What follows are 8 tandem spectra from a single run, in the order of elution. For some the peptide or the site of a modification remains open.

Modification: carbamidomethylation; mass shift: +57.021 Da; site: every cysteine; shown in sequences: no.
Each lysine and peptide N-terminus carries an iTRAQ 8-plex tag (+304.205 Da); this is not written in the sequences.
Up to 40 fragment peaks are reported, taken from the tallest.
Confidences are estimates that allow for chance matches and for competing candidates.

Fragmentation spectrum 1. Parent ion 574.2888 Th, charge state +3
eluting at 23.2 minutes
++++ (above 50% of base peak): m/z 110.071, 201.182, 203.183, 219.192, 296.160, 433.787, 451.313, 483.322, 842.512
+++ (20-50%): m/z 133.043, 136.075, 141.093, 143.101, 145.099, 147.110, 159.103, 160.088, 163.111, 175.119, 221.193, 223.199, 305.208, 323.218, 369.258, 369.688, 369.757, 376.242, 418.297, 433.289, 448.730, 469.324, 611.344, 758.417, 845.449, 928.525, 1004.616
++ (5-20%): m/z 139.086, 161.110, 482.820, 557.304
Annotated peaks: {"y1 +K": 451.31, "y2 +C": 611.34, "y5++ +PGM": 448.73, "immonium C(cam)": 133.04}
Match: ATSTCPGMCK [possible]

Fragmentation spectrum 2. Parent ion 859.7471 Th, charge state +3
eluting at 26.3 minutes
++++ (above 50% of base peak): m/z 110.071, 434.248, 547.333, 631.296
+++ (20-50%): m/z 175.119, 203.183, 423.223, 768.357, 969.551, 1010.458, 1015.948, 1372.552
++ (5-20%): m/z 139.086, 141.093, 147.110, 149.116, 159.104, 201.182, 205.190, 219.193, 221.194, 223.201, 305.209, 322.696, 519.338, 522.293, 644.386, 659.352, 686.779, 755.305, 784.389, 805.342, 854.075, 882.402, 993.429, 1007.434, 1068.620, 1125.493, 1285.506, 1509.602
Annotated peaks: {"y1 +R": 175.12, "y5": 631.30, "y6 +H": 768.36, "y7 +N": 882.40, "y8 +Q": 1010.46, "y9 +D": 1125.49, "y10 +C": 1285.51, "y11 +S": 1372.55, "y11++": 686.78, "y12 +H": 1509.60, "y12++": 755.31, "y17++": 1015.95, "b1 +E": 434.25, "b2 +L": 547.33, "b3 +P": 644.39, "b6 +PVE": 969.55, "b7 +V": 1068.62, "b11++": 784.39, "y8-NH3": 993.43, "y17-NH3++": 1007.43, "a2": 519.34, "precursor-NH3+++": 854.08, "int(PPVE)": 423.22, "int(PPVEV)": 522.29, "int(PPVEVH)": 659.35, "immonium H": 110.07}
Match: ELPPVEVHSCDQNHPCQAR [confident]
Precursor mass error: +1.1 ppm
Taxon: Penaeus vannamei

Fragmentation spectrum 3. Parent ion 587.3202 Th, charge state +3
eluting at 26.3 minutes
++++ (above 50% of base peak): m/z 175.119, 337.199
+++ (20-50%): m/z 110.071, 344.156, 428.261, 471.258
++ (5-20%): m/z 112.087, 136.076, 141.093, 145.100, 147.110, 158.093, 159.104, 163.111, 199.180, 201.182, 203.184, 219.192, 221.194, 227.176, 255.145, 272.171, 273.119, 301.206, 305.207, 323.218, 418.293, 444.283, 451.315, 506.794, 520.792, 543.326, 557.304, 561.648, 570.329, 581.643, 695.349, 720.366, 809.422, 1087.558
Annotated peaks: {"y1 +R": 175.12, "y2 +P": 272.17, "y7++": 471.26, "y1-NH3": 158.09, "y2-NH3": 255.15, "precursor-NH3+++": 581.64, "int(QTN)": 344.16, "immonium R-NH3": 112.09}
Match: VGEQTNQRDRPR [possible]; else PRDNQGTTTGRPR [unlikely]

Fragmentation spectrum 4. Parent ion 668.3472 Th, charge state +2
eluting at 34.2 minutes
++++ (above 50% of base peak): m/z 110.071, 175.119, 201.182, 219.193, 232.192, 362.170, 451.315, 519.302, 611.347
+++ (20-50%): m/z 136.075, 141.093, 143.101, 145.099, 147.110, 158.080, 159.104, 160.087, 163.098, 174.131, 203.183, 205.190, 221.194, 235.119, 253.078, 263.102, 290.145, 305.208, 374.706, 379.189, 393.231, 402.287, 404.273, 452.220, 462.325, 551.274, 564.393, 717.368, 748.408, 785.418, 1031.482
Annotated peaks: {"y1 +R": 175.12, "y2 +D": 290.15, "y7": 785.42, "b2 +MD": 551.27}
Match: MDLGVPEDR [possible]

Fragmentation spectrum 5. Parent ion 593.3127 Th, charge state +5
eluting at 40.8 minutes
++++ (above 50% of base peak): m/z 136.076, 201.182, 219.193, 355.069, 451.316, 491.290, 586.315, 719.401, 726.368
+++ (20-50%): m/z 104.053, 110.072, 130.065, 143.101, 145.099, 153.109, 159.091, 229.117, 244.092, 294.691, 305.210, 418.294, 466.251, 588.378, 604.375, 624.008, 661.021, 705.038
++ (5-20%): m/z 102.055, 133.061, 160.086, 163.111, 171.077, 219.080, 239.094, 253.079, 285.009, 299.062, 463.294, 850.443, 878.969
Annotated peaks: {"y1 +K": 451.32, "y2 +H": 588.38, "y2++": 294.69, "y9++": 878.97, "y9+++": 586.32, "y10+++ +L": 624.01, "y12+++ +N[+0.9840]Q": 705.04, "b1 +W": 491.29, "b2 +L": 604.38, "b3 +D": 719.40, "b4 +M": 850.44, "a1": 463.29, "int(LD)": 229.12, "int(N[+0.9840]Q)": 244.09, "immonium E": 102.06, "immonium M": 104.05, "immonium H": 110.07, "immonium Y": 136.08, "immonium W": 159.09, "whole tag": 305.21}
Match: WLDMN[+0.9840]QLGEKEEYEHK [possible]; else WLDMNQLGEKEEYEHK via the M+1 peak [unlikely]; else WLDMNQ[+0.9840]LGEKEEYEHK [unlikely]

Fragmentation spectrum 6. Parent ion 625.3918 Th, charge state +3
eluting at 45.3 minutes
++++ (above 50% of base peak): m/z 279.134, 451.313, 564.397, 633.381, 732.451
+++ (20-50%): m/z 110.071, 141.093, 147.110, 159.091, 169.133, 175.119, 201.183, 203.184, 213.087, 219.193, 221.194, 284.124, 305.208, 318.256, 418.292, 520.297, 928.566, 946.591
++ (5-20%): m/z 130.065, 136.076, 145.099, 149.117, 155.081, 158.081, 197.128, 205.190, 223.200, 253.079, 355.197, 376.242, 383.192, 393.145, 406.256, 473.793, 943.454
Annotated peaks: {"y1 +K": 451.31, "y2 +L": 564.40, "y6": 946.59, "y6++": 473.79, "b2 +SQ": 520.30, "b3 +L": 633.38, "b4 +V": 732.45, "b6 +PV": 928.57, "int(PDA)": 284.12, "whole tag": 305.21}
Match: SQLVPVPDAVLK [confident]
Precursor mass error: +2.0 ppm
Taxon: Penaeus vannamei

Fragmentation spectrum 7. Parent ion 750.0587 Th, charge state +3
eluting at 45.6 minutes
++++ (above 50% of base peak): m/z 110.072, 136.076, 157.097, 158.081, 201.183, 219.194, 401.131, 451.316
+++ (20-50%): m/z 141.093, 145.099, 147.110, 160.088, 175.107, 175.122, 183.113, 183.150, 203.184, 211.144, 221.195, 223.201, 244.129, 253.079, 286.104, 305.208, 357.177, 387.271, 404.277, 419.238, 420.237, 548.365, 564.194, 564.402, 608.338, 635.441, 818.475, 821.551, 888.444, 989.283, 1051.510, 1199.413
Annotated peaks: {"y3 +LVR": 387.27, "y7": 888.44, "y8 +Y": 1051.51, "b3 +ATM": 608.34, "b5 +PI": 818.48, "immonium H": 110.07, "immonium Y": 136.08}
Match: ATMPIIEHYEEQDLVR [likely]

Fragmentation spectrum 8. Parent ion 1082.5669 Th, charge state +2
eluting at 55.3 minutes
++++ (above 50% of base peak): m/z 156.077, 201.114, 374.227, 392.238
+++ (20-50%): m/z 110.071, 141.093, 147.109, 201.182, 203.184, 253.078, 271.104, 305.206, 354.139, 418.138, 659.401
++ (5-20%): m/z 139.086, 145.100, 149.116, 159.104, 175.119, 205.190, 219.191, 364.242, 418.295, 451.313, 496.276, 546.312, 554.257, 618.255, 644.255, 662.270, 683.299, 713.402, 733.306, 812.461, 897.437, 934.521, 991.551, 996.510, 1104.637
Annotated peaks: {"y1 +H": 156.08, "y2 +D": 271.10, "y3 +M[+15.9949]": 418.14, "y5 +SI": 618.26, "b1 +S": 392.24, "b3 +PG": 546.31, "b4 +I": 659.40, "b6 +FQ": 934.52, "b7 +G": 991.55, "b8 +I": 1104.64, "y3-CH4SO": 354.14, "y5-CH4SO": 554.26, "y6-CH4SO": 683.30, "immonium H": 110.07}
Match: SPGIFQGIVTIESIM[+15.9949]DH [confident]
Precursor mass error: +0.2 ppm
Taxon: Penaeus vannamei

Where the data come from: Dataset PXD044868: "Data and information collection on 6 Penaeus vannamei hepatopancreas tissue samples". This sample is of Penaeus vannamei origin. Hepatopancreas protein extraction, iTRAQ labelling of pooled subgroups (3 per group), LC-MS/MS on a Q Exactive HF. Sample conditions: material: hepatopancreas; treatment: white spot syndrome virus infection; time: 12 h post infection. The sample was digested using trypsin. Instrument = Q Exactive HF.